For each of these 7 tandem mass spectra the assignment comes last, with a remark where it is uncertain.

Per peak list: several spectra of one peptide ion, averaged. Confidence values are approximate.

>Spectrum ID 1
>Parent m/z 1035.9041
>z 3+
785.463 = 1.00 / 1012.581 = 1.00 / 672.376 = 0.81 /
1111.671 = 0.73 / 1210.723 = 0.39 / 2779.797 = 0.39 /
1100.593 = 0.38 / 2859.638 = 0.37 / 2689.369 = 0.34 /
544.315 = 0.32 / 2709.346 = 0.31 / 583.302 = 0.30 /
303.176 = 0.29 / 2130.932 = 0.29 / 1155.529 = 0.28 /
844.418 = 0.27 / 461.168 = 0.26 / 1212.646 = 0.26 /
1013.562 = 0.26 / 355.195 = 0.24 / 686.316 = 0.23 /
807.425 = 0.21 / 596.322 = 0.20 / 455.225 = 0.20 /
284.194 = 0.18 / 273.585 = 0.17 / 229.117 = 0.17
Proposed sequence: LIICDEPVSALDVSIQAQVVNLLQQLQR
Estimated probability: 0.90
Monoisotopic mass: 3104.6904 Da; Bonds covered: 7 of 27
Fragment ions:
- internal LD, 229.117
- y2+, 303.176
- internal PVSA, 355.195
- internal ICDE, 461.168
- y4+, 544.315
- internal PVSALD, 583.302
- y5+, 672.376
- y6+, 785.463
- y8+, 1012.581
- y9+, 1111.671
- y10+, 1210.723

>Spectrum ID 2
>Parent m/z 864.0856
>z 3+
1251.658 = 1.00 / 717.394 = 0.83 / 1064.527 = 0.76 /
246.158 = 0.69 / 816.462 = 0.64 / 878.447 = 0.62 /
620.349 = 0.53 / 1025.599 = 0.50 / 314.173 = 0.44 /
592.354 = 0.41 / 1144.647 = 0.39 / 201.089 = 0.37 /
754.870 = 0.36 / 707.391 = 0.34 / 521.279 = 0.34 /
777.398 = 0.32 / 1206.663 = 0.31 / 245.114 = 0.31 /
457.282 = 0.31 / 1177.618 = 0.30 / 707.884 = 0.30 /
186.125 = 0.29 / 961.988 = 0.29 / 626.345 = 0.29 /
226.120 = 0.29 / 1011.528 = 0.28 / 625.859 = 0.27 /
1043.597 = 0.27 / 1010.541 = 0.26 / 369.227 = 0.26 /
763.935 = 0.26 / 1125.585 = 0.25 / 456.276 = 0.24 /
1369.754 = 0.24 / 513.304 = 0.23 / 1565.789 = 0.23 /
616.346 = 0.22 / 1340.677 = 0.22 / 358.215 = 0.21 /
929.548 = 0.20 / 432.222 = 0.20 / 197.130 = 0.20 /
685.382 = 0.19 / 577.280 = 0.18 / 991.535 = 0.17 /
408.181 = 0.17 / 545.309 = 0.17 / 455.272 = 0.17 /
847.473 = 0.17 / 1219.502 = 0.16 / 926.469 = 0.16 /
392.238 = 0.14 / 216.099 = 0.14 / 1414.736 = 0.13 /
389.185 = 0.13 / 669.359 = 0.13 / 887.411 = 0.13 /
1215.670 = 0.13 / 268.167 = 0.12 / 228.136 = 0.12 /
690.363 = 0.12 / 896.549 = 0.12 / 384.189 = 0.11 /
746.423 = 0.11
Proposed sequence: TDGKPAVCMACSGPGATNLVTAIADAR
Estimated probability: 0.90
Monoisotopic mass: 2589.2349 Da; Bonds covered: 12 of 26
Fragment ions:
- internal PGA, 226.120
- y2+, 246.158
- internal PAV, 268.167
- b4-H2O+, 384.189
- y4+, 432.222
- y9-H2O++, 456.276
- y5+, 545.309
- y6+, 616.346
- b7+, 669.359
- y14++, 685.382
- y7+, 717.394
- y8+, 816.462
- y9+, 929.548
- y10+, 1043.597
- y11+, 1144.647
- y12+, 1215.670
- y14+, 1369.754

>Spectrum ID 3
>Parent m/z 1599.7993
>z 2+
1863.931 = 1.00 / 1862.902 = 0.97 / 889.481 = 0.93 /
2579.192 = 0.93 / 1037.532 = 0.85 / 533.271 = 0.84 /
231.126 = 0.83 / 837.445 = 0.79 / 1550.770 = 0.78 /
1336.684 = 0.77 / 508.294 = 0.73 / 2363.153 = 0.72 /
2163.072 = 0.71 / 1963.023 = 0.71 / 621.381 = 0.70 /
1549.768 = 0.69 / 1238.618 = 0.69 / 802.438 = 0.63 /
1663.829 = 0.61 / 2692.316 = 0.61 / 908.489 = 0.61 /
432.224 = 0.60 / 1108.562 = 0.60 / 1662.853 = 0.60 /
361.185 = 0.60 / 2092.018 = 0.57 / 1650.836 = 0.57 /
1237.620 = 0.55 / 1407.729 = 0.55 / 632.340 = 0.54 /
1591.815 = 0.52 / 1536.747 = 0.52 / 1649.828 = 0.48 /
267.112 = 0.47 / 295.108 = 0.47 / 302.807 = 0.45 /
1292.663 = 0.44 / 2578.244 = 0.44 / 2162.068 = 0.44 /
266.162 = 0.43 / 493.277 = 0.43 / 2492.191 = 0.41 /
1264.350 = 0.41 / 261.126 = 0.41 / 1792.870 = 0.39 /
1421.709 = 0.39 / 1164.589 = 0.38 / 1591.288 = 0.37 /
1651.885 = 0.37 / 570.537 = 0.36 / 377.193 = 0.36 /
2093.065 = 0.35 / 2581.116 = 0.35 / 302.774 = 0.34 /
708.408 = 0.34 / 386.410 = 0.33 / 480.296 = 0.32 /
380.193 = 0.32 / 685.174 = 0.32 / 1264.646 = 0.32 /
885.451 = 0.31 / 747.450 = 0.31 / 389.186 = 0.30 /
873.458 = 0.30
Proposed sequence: KHEIISEAEAEVAEIQEQFQSGLVTAGER
Estimated probability: 0.99
Monoisotopic mass: 3197.5841 Da; Bonds covered: 22 of 28
Fragment ions:
- b2+, 266.162
- internal HE, 267.112
- y3+, 361.185
- b3-H2O+, 377.193
- internal HEI, 380.193
- y4+, 432.224
- a4+, 480.296
- internal HEII, 493.277
- b4+, 508.294
- y5+, 533.271
- b5+, 621.381
- y6+, 632.340
- b6+, 708.408
- y8+, 802.438
- b7+, 837.445
- y9+, 889.481
- b8+, 908.489
- b9+, 1037.532
- b10+, 1108.562
- y11+, 1164.589
- b11+, 1237.620
- b11+ M+1, 1238.618
- y12+, 1292.663
- b12+, 1336.684
- b13+, 1407.729
- y13+, 1421.709
- b14+, 1536.747
- y14+, 1549.768
- y14+ M+1, 1550.770
- precursor-NH3++, 1591.288
- precursor-NH3++ M+1, 1591.815
- b15+, 1649.828
- b15+ M+1, 1650.836
- y15+, 1662.853
- y15+ M+1, 1663.829
- y20+, 2162.068
- y20+ M+1, 2163.072
- y24+, 2578.244

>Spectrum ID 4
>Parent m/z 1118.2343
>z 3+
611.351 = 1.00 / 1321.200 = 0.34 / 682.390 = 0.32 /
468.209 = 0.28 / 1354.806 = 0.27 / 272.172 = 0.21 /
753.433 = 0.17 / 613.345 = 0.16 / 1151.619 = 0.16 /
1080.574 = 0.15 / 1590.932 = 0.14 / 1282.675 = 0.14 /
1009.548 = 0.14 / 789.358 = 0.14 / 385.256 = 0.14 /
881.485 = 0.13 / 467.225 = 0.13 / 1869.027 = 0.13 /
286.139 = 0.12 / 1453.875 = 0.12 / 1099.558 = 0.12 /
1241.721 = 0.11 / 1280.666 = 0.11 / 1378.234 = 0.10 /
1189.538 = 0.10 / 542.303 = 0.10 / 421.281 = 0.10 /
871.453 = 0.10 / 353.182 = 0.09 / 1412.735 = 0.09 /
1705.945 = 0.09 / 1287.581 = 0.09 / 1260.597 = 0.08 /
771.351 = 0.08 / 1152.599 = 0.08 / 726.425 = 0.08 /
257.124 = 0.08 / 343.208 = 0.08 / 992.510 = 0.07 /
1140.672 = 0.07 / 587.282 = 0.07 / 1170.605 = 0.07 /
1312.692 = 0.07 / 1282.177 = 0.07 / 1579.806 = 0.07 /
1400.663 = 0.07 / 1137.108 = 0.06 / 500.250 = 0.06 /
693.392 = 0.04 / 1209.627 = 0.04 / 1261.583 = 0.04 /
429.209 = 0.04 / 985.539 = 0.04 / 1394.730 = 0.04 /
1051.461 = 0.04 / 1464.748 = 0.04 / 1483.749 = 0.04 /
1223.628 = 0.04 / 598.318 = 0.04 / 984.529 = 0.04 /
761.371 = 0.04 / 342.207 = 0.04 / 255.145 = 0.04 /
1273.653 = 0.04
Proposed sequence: (gg)-LWAGM(ox)TPPLLSSFEIDALEAAQQAAPELPR
Estimated probability: 0.80
Other candidates: (gg)-LW(ox)AGMTPPLLSSFEIDALEAAQQAAPELPR - 0.10
Fragment ions (top candidate):
- y2-NH3+, 255.145
- internal QQ, 257.124
- y2+, 272.172
- y3+, 385.256
- internal PPLL, 421.281
- y5+, 611.351
- y6+, 682.390
- y7+, 753.433
- y8+, 881.485
- y9-NH3+, 992.510
- y9+, 1009.548
- y10+, 1080.574
- y11+, 1151.619
- y24-NH3++, 1273.653
- y12+, 1280.666
- y24++, 1282.177
- y24++ M+1, 1282.675
- y15+, 1579.806

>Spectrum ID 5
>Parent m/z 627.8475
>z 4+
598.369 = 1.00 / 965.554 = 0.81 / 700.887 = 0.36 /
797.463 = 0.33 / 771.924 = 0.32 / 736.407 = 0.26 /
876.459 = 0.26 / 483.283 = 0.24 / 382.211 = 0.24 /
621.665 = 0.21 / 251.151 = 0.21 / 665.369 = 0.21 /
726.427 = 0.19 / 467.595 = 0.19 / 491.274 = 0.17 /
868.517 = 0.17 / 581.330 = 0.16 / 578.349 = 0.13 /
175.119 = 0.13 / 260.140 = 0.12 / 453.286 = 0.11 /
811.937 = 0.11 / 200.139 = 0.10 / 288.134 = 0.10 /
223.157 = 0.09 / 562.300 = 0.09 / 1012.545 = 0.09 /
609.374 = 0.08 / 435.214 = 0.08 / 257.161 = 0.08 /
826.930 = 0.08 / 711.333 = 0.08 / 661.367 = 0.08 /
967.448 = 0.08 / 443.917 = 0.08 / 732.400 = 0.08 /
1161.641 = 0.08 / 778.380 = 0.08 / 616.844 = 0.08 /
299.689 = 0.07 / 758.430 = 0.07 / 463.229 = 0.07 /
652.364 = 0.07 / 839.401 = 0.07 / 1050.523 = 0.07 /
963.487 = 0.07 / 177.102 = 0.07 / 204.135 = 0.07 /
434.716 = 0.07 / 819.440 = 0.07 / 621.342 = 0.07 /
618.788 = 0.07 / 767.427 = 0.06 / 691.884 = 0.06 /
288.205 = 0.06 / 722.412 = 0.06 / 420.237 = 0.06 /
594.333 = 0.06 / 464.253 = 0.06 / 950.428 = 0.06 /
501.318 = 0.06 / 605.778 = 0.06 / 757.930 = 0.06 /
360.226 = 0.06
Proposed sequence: HLAK(diox)APAKESAPAAPAPAAQPALAAR
Estimated probability: 0.90
Monoisotopic mass: 2507.3609 Da; Bonds covered: 8 of 25
Fragment ions:
- y1+, 175.119
- internal AK, 200.139
- a2+, 223.157
- b2+, 251.151
- y6++, 299.689
- y10++, 483.283
- y5+, 501.318
- y13-NH3++, 594.333
- y6+, 598.369
- y16++, 722.412
- y7+, 726.427
- y8+, 797.463
- b17-H2O++, 811.937
- y10+, 965.554

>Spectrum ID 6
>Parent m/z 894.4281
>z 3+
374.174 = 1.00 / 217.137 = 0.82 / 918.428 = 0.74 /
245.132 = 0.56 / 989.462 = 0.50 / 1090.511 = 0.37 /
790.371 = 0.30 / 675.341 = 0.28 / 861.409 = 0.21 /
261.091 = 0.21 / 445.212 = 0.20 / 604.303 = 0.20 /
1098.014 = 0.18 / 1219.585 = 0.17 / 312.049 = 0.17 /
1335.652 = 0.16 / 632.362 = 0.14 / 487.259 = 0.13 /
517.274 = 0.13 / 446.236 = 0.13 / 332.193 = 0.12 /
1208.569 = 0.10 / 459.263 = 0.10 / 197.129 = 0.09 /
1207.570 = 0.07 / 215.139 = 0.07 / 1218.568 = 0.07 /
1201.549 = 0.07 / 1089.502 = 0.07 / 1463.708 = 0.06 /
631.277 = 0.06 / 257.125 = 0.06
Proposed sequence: LMEIAQQQH(cam)AQQQTAGADASANNAK
Estimated probability: 0.99
Monoisotopic mass: 2680.2623 Da; Bonds covered: 15 of 24
Fragment ions:
- a2+, 217.137
- b2+, 245.132
- internal QQ, 257.125
- internal ME, 261.091
- y3+, 332.193
- b3+, 374.174
- internal MEIA, 445.212
- y4+, 446.236
- a4+, 459.263
- b4+, 487.259
- y5+, 517.274
- y6+, 604.303
- y7+, 675.341
- y8+, 790.371
- y9+, 861.409
- y10+, 918.428
- y11+, 989.462
- y21-NH3++, 1089.502
- y12+, 1090.511
- y21++, 1098.014
- y13-NH3+, 1201.549
- y13+, 1218.568
- b11+, 1335.652
- b12+, 1463.708

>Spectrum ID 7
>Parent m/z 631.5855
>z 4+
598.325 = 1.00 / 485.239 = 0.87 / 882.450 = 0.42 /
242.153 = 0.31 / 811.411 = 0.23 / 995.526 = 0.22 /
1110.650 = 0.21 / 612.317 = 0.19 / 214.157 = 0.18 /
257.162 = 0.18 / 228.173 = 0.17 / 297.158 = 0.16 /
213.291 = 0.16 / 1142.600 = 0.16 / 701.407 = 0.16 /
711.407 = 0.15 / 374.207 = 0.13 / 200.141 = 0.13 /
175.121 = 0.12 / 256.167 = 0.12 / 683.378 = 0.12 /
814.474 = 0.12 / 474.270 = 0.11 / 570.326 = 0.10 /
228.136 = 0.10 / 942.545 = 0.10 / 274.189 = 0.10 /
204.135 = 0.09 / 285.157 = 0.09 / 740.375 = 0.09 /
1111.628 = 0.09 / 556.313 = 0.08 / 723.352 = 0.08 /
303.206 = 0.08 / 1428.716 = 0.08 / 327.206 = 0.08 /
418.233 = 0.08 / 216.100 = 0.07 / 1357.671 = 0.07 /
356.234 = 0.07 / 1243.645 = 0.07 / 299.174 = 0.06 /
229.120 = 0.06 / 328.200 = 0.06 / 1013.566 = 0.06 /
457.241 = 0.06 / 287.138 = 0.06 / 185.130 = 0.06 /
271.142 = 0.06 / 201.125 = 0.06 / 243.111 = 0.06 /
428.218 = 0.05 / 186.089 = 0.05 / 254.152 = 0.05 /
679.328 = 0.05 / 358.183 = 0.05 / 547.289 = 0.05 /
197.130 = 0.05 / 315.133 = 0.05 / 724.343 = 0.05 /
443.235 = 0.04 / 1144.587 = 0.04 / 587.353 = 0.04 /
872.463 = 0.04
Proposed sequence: (cm)-IADQLIVGGGIANTFIAAQGHDVGK
Estimated probability: 0.99
Monoisotopic mass: 2522.3129 Da; Bonds covered: 12 of 24
Fragment ions:
- y2+, 204.135
- internal GGI, 228.136
- internal GIA, 242.153
- internal IAA, 256.167
- y8+++, 271.142
- internal GGGI, 285.157
- internal ANT, 287.138
- internal IAN, 299.174
- y3+, 303.206
- internal ADQ, 315.133
- internal IVGG, 327.206
- y4+, 418.233
- internal ADQL, 428.218
- y6+, 612.317
- y7-NH3+, 723.352
- y7-NH3+ M+1, 724.343
- y7+, 740.375
- y8+, 811.411
- y9+, 882.450
- y10+, 995.526
- y11+, 1142.600
- y12+, 1243.645
- y13+, 1357.671
- y14+, 1428.716

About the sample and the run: The sample under study is from Escherichia coli. MS2 fragmentation method: HCD.